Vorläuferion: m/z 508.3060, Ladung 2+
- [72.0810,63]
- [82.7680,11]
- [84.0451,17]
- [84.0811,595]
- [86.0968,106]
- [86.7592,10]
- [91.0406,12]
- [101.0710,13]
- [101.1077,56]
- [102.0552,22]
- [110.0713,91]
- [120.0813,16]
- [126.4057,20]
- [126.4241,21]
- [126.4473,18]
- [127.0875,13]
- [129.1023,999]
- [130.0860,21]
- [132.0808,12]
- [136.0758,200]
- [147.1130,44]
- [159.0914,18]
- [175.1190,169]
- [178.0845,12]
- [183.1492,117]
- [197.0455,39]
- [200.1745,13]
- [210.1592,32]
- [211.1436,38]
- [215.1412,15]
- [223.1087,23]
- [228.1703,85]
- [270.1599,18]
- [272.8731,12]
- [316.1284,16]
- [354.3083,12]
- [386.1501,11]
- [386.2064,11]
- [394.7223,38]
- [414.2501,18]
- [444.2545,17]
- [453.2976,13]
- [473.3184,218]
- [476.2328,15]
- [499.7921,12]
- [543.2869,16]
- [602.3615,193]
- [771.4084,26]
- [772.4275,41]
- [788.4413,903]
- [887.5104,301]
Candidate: KVWEGLKR
Certainty: 0.99
Molecular formula: C47H78N14O11
Calculated mass: 1014.5974 Da
Intensity explained: 62%
Backbone bonds with an ion: 5 of 7
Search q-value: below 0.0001
From protein: Acyl-CoA dehydrogenase/oxidase C-terminal domain-containing protein (SMACR_04369, A0A8S8ZDQ1)
Location: 422-429
Measured neutral mass: 1014.597 Da
Residues whose order the peaks leave open: G5-K7
Peaks accounted for:
  788.4413 y6
  84.0811 Imm-K-NH3
  887.5104 y7
  473.3184 y4
  602.3615 y5
  175.1190 y1
  86.0968 Imm-L/I
  228.1703 b2
  72.0810 Imm-V
  101.1077 a1
  394.7223 y6++
  211.1436 b2-NH3
  210.1592 b2-H2O
  771.4084 y6-NH3
  102.0552 Imm-E
  159.0914 Imm-W
  414.2501 b3
  84.0451 Imm-E-H2O
  444.2545 y7++
  316.1284 int WE
  543.2869 b4
  200.1745 a2
  499.7921 precursor-NH3++
  386.2064 y6-NH3++

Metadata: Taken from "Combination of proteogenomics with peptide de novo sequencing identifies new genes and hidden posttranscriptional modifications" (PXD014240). The specimen is from Sordaria macrospora. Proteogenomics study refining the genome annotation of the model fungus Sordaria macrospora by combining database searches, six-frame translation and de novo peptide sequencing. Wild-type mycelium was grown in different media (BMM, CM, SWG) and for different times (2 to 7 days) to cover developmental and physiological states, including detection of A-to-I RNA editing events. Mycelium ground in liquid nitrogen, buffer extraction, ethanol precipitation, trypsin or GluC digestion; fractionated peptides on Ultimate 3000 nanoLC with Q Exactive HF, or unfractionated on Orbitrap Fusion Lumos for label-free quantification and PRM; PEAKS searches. Experimental condition: strain: R19027 (wild type); genotype: wild type; genome: PRJNA391581; material: mycelium; time: 7 days; medium: BMM liquid medium; method: trypsin digestion, pH 8. Cleavage enzyme: trypsin.